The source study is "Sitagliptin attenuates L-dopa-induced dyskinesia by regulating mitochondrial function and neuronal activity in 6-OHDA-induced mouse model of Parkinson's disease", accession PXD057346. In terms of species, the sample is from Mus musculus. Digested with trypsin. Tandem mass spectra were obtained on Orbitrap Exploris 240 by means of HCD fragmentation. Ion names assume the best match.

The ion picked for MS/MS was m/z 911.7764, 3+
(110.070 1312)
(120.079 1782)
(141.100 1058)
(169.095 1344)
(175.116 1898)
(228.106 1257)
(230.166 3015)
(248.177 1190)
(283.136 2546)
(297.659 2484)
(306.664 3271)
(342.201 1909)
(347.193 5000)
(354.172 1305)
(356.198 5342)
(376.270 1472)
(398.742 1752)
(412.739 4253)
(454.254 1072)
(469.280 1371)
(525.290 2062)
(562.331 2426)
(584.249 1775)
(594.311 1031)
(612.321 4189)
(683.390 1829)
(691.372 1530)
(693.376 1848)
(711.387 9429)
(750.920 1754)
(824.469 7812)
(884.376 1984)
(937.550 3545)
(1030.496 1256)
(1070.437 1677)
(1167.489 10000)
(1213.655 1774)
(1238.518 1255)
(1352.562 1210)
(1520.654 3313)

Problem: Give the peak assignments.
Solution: 175.116 [y1], 884.376 [y7], 1070.437 [y9], 1167.489 [y10], 584.249 [y10^2+], 1238.518 [y11], 1352.562 [y12], 1520.654 [y14], 454.254 [b2], 525.290 [b3], 612.321 [b4], 306.664 [b4^2+], 711.387 [b5], 356.198 [b5^2+], 824.469 [b6], 412.739 [b6^2+], 937.550 [b7], 469.280 [b7^2+], 1213.655 [b9], 691.372 [b11^2+], 594.311 [b4-18], 297.659 [b4-18^2+], 693.376 [b5-18], 347.193 [b5-18^2+], 683.390 [a5], 141.100 [PA-28 internal], 169.095 [PA internal], 283.136 [PAN internal], 354.172 [PANA internal], 110.070 [imm H], 120.079 [imm F], 230.166 [cleaved tag]

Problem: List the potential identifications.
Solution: [+229.1629]-SHASVIIFEPANAPGEC[+57.0215]SGYIER (99%)

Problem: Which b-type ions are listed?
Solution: b2, b3, b4, b5, b6, b7, b9 and b11.

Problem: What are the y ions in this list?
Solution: y1, y7, y9, y10, y11, y12 and y14.

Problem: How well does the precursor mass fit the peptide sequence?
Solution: The calculated m/z comes out at 911.7883, for an error of -13.1 ppm.